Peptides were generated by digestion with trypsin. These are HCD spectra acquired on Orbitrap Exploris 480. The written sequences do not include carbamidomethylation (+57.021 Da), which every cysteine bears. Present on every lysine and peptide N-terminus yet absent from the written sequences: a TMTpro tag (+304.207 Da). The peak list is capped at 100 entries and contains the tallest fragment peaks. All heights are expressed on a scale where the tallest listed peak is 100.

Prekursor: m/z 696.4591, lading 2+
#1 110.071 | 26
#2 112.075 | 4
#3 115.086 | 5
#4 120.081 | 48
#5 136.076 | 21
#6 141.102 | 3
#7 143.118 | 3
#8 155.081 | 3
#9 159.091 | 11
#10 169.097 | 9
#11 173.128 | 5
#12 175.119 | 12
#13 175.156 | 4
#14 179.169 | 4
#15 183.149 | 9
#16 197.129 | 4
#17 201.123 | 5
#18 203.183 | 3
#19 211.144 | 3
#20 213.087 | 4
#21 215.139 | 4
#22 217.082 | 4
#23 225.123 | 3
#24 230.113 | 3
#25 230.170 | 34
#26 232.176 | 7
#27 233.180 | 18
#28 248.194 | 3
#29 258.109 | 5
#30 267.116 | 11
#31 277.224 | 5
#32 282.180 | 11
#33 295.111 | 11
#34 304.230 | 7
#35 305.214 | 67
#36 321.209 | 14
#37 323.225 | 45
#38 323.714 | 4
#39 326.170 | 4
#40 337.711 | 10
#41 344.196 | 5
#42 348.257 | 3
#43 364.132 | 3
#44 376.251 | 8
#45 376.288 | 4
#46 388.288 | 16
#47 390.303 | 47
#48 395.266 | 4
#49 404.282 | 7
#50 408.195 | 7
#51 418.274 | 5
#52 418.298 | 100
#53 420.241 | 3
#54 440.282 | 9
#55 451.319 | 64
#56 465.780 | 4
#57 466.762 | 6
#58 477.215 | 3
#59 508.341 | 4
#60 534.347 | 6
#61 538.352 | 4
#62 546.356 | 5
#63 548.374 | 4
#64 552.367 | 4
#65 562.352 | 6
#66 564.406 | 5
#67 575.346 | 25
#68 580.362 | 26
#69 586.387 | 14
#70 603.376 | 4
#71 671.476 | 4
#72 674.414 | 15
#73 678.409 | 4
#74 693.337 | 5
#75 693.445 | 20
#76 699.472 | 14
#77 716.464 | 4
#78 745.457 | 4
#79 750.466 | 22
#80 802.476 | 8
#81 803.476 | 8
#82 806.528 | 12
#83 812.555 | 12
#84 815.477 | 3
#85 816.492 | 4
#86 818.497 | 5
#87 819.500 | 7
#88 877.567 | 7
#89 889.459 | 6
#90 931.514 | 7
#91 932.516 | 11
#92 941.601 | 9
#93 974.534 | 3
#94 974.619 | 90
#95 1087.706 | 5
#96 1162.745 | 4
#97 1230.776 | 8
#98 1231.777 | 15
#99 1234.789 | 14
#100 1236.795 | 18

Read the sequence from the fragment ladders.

With m/z 696.4591 and charge 2+, the precursor has a neutral mass of 1390.904 Da.

From the C-terminus, the y series, with water plus one proton (19.018) as its origin:
y1 451.319: +432.301 = K(+304.21)
y2 580.362: +129.043 = E
y3 693.445: +113.083 = L/I
y4 806.528: +113.083 = L/I
y5 877.567: +71.039 = A
y6 974.619: +97.052 = P
From the final y ion to the whole peptide (MH+): 417.29 = L/I with the terminal +304.21

b ladder from the N-terminus, baseline proton = 1.007:
b1 418.298: +417.291 = L/I with the terminal +304.21
b3 586.387: +168.089 = a gap that may be A + P (this step gives no order)
b4 699.472: +113.085 = L/I
b5 812.555: +113.083 = L/I
b6 941.601: +129.046 = E
Beyond the last b ion, up to the whole peptide (MH+, less water): 432.30 = K(+304.21)

With a calculated mass of 1390.904 Da, LPALLEK is the matched peptide. The masses do not tell L from I, so that choice is not read from the ladders.

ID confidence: 0.99
Matched peaks:
282.180	int(PAL)
305.214	tag ion
390.303	a1
395.266	int(PALL)
418.298	b1
451.319	y1
562.352	y2-H2O
580.362	y2
586.387	b3
671.476	a4
693.445	y3
699.472	b4
806.528	y4
812.555	b5
877.567	y5
941.601	b6
974.619	y6